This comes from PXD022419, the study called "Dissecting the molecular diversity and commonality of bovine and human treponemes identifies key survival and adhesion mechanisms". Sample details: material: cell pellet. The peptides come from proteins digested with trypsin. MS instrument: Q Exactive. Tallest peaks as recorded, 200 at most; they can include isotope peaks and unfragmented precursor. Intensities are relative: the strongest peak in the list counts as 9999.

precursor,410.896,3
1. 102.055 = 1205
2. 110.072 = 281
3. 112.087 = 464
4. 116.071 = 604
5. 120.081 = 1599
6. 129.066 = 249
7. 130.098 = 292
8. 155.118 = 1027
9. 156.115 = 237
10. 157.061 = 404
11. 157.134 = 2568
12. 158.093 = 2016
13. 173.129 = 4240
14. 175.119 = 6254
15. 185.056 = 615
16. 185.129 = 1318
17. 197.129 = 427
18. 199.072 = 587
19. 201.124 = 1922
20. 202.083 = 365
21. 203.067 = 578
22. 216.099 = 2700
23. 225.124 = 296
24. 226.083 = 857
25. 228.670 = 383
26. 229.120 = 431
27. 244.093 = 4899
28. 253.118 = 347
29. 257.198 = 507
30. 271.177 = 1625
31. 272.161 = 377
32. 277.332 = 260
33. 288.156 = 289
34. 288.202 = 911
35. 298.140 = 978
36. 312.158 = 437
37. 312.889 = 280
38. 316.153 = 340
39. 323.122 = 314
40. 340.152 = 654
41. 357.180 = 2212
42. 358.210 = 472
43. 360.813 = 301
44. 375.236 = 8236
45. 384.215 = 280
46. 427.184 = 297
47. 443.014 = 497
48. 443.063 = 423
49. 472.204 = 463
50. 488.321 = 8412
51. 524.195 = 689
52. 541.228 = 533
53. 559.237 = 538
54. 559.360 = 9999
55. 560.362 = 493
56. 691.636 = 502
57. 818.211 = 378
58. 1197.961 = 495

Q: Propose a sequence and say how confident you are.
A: NELDSIALSIR
How sure: 0.99

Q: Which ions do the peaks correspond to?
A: 102.055 is Imm-E, 112.087 is Imm-R-17, 157.134 is internal-IA-28, 158.093 is y1-17, 173.129 is internal-SI-28, 175.119 is y1, 185.056 is internal-DS-18, 185.129 is internal-IA, 201.124 is internal-SI, 203.067 is internal-DS, 216.099 is a2, 226.083 is b2-18, 229.120 is internal-LD, 244.093 is b2, 271.177 is y2-17, 272.161 is internal-SIA, 288.202 is y2, 298.140 is internal-LDS-18, 316.153 is internal-LDS, 340.152 is b3-17, 357.180 is b3, 358.210 is y3-17, 375.236 is y3, 472.204 is b4, 488.321 is y4, 541.228 is b5-18, 559.237 is b5, 559.360 is y5, 560.362 is y5 isotope

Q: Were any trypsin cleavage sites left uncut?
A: There are none.

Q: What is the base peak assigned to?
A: The identity of the m/z 559.360 peak is y5: the last 5 residues (ALSIR), charge 1+.

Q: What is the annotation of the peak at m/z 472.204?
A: That peak, m/z 472.204, is b4: the first 4 residues (NELD), charge 1+.